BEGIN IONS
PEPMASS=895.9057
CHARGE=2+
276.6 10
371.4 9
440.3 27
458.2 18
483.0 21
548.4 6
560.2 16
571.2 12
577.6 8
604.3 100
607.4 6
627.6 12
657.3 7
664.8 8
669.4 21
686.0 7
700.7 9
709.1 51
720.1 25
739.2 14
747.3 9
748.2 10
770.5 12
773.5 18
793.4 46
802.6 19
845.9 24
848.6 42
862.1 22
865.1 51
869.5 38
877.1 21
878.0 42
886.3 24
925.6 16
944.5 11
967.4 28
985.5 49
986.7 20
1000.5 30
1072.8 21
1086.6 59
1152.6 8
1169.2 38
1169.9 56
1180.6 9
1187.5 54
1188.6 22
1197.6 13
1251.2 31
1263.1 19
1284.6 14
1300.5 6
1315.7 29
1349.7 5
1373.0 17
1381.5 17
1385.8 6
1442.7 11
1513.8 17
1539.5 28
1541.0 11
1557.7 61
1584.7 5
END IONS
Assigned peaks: 604.3 y6, 747.3 y7, 848.6 y8, 985.5 y9, 1086.6 y10, 1315.7 y12, 709.1 y13^2, 773.5 y14^2, 1187.5 b11, 1284.6 b12, 1385.8 b13, 1442.7 b14, 1557.7 b15, 967.4 y9-H2O, 1197.6 y11-NH3, 1584.7 y15-H2O, 458.2 b5-H2O, 1188.6 b11+i
Possible sequences:
#1 TSGETTQTHTE(me)PTGDSK - 0.90
Modifications: methylation on E11 | Elemental formula: C71H115N21O33 | Calculated monoisotopic mass: 1789.7966 Da | Error: +0.1 ppm | Explained intensity: 40% | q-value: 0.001 | Protein match: Proliferation marker protein Ki-67 (MKI67, P46013) | Organism: Homo sapiens

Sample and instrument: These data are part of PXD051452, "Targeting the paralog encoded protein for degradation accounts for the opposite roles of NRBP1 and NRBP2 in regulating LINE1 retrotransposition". The sample under study is from Homo sapiens. Conditions of this sample: strain: MCF-7; material: cells; extract: immunoprecipitate, in-gel trypsin digest. The proteins were cleaved with trypsin. Expect fragment mass errors of up to 0.5 m/z.